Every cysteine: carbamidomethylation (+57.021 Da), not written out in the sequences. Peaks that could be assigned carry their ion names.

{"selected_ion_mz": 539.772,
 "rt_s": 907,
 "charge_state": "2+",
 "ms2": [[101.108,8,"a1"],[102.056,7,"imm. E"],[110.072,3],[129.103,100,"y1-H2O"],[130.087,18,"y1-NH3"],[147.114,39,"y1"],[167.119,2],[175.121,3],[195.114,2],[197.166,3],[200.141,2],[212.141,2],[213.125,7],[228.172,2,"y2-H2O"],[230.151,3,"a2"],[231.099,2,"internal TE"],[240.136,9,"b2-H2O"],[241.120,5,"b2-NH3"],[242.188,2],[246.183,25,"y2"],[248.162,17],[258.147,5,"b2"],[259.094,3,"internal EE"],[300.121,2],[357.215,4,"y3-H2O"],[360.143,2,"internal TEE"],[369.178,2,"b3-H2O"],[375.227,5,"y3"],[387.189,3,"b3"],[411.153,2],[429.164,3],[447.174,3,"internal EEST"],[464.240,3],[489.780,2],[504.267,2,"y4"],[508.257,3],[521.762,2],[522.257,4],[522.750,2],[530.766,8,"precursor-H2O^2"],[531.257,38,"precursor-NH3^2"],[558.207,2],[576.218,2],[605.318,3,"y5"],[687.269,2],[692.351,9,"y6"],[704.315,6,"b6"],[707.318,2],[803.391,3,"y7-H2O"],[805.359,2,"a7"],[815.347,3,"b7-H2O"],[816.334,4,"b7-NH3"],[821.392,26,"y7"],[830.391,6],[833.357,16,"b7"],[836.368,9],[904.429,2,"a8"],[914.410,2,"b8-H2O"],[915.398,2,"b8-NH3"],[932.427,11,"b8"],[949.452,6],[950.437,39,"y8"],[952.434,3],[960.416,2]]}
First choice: KEESTEEVK [high, 99%]
Intensity explained: 81%
Precursor neutral mass: 1077.529 Da
Stretches of unproven order: none

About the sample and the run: Organism(s): Homo sapiens. Protein digestion was performed with trypsin. MS2 fragmentation method: HCD.